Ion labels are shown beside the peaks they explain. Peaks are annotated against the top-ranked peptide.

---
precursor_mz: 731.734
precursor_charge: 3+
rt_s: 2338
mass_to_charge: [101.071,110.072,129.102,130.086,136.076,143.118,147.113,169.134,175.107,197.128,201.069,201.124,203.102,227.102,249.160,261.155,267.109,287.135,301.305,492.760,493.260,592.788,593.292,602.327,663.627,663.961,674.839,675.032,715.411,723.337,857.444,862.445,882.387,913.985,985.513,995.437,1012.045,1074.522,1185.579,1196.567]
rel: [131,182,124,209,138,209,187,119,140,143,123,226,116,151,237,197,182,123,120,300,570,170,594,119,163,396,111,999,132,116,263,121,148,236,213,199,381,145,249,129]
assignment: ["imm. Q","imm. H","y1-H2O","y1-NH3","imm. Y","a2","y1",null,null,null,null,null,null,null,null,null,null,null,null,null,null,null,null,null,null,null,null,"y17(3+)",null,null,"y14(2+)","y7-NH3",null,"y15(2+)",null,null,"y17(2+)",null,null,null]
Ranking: {"AVPVIHQEGNRLYREGQVK": "weak, 60%"}
Observed mass: 2192.180 Da

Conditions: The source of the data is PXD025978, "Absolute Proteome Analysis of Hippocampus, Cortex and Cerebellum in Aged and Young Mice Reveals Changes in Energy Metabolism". The sample is from Mus musculus. The sample: strain: C57BL/10J; extract: SDS lysate, MED FASP LysC and trypsin digest. Protein cleavage by trypsin. The peptide ions were fragmented by HCD; the mass spectrometer was Q Exactive HF.